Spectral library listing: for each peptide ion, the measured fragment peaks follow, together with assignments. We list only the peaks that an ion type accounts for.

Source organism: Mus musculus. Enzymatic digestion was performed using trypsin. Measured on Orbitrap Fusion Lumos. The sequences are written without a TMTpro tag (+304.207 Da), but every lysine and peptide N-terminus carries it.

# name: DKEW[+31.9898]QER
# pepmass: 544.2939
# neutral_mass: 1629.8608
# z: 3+
Peak m/z;norm. int.;assignment
158.092;17;y1-17
175.119;92;y1
305.214;26;tag ion
420.241;37;b1
633.261;100;y4-17
650.288;30;y4
852.542;12;b2
981.585;30;b3
1199.653;25;b4
1211.631;45;y6
1327.708;17;b5
How sure: fairly confident

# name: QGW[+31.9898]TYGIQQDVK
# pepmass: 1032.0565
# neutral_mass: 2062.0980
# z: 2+
Peak m/z;norm. int.;assignment
305.214;38;tag ion
433.272;53;b1
451.319;100;y1
490.293;16;b2
550.387;80;y2
665.414;40;y3
708.362;29;b3
781.412;11;a4
793.472;24;y4
809.409;40;b4
904.507;18;y5-17
921.528;33;y5
944.477;21;a5
972.472;32;b5
1029.492;53;b6
1034.611;10;y6
1091.634;44;y7
1114.579;21;a7
1142.577;49;b7
1254.702;13;y8
1270.635;32;b8
1398.692;19;b9
1513.719;53;b10
1612.785;14;b11
1630.832;16;y11
How sure: fairly confident

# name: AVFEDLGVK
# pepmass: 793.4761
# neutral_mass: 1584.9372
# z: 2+
Peak m/z;norm. int.;assignment
305.213;29;tag ion
348.255;17;a1
376.250;84;b1
447.324;10;a2
451.318;86;y1
475.319;62;b2
550.387;20;y2
607.408;56;y3
622.386;25;b3
720.492;72;y4
751.428;31;b4
835.518;25;y5
866.456;100;b5
964.561;17;y6
979.537;35;b6
1036.560;51;b7
1107.634;9;a8
1111.628;34;y7
1135.627;37;b8
1210.696;20;y8
How sure: confident

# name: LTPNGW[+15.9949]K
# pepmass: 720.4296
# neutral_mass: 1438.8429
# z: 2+
Peak m/z;norm. int.;assignment
305.214;58;tag ion
390.304;27;a1
418.299;100;b1
451.320;42;y1
491.351;10;a2
501.336;7;b2-18
519.346;76;b2
635.385;60;y2-18
653.394;8;y2
692.406;9;y3-18
710.415;25;y3
730.442;16;b4
787.463;25;b5
824.459;12;y4
921.512;85;y5
989.538;9;b6
1022.559;27;y6
How sure: fairly confident